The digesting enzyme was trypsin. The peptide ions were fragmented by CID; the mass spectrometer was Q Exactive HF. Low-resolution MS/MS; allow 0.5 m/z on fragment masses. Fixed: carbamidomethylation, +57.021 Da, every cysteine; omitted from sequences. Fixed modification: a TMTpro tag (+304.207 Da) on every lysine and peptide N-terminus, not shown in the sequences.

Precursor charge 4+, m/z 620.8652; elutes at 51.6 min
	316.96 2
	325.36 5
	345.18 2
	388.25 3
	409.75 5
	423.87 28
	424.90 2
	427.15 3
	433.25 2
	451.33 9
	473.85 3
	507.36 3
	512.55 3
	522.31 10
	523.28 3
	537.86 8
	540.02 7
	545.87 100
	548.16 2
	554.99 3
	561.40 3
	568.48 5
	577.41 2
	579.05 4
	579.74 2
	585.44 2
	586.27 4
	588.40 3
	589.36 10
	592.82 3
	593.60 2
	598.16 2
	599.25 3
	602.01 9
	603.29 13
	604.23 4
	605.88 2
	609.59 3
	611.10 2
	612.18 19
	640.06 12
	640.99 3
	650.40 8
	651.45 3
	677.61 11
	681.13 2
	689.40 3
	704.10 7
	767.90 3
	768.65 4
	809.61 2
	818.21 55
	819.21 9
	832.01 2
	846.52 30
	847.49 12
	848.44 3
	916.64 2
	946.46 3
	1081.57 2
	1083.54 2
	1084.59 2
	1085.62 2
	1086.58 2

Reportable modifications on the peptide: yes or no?
No.

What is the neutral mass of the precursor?
Using (m/z − 1.00728) × 4, the mass is 2479.432 Da.

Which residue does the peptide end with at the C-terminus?
Residue: lysine (K).

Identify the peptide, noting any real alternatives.
QQQEQQQKPVQAK, probability 99%

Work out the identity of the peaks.
451.33 (y_1 +K) | 522.31 (y_2 +A) | 650.40 (y_3 +Q) | 846.52 (y_5 +PV) | 423.87 (y_5++) | 640.06 (y_6++ +K) | 704.10 (y_7++ +Q) | 832.01 (y_9++ +QQ) | 561.40 (b_2 +QQ) | 689.40 (b_3 +Q) | 946.46 (b_5 +EQ) | 537.86 (b_6++ +Q) | 602.01 (b_7++ +Q) | 818.21 (b_8++ +K) | 523.28 (y_2 isotope) | 651.45 (y_3 isotope) | 847.49 (y_5 isotope)